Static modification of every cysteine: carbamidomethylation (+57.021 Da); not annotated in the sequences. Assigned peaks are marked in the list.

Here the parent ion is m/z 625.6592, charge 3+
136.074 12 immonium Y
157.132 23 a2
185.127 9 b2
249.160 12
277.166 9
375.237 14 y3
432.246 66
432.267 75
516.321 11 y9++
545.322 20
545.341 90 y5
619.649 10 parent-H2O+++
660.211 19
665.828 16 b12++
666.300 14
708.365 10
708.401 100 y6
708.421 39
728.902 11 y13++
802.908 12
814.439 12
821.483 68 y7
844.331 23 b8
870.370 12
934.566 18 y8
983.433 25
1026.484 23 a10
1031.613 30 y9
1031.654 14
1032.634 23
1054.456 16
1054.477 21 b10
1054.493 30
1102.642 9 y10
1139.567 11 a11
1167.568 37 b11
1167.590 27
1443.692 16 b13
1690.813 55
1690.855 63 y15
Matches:
1) ALSM[Oxidation]GCHAPLLYLGSLR, 98%
Explained intensity: 56%
Cleavages seen: 10 of 16
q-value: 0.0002
Observed mass: 1873.956 Da

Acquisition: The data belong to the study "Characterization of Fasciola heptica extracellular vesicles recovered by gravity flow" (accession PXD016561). The sample was obtained from Fasciola hepatica. The study characterises the protein cargo of extracellular vesicles released in vitro by adult Fasciola hepatica and isolated by a gravity flow dialysis method, comparing it with vesicles from differential centrifugation, and tests their immunomodulatory effects on murine dendritic cells. The deposited data are a shotgun proteomics identification of the gravity-flow vesicles. Sample details: material: extracellular vesicles from excretory-secretory products; time: adult stage, 5 h culture; extract: gravity flow dialysis isolation. Proteolysis: trypsin.